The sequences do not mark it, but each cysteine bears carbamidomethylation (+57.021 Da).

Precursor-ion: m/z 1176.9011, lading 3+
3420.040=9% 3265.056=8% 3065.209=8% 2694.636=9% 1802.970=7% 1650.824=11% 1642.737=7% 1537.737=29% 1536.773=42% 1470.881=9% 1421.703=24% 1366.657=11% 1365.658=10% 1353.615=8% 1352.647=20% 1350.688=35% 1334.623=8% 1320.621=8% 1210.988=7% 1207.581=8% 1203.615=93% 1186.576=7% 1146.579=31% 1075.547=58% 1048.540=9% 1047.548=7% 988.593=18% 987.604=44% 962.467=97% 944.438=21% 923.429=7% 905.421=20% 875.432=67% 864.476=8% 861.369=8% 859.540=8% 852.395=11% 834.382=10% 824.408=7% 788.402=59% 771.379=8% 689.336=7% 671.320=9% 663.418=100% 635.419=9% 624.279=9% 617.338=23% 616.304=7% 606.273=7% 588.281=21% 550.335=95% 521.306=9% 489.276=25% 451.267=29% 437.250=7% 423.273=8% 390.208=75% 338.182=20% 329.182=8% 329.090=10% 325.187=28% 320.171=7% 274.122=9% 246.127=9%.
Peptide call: MTGGLQTYASDQVQNNGLIDAFGALSSGNGAVSQR as its M+1 isotope
Est. probability: 85%
Other possibilities: none of these, 15%
Explained intensity: 51% | Protein match: Calcium-activated chloride channel regulator 1 (CLCA1, A8K7I4) | Position in protein: 451-485 | Protein's organism: Homo sapiens | Stretches of unproven order: M1-Q6, S10-D20, G28-N29, G30-A31, S33-R35
Interpreted peaks:
* 962.467 = y10
* 1203.615 = y13
* 390.208 = y3
* 875.432 = y9
* 788.402 = y8
* 1075.547 = y11
* 1350.688 = y14
* 1146.579 = y12
* 489.276 = y4
* 1421.703 = y15
* 617.338 = y6
* 588.281 = b6
* 944.438 = y10-H2O
* 905.421 = b9-H2O
* 852.395 = b8
* 834.382 = b8-H2O
* 671.320 = b7-H2O
* 771.379 = y8-NH3
* 1334.623 = b13-H2O
* 329.182 = TGGL internal
* 1186.576 = y13-NH3
* 689.336 = b7
* 923.429 = b9

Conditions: Sampled organism(s): Homo sapiens. Conditions of this sample: material: colon mucosa biopsy; clinical group: rheumatoid arthritis, gastrointestinal healthy; method: label-free LC-MS/MS, Q Exactive Plus, positive DDA. The digestion used trypsin. Tandem mass spectra were obtained by HCD.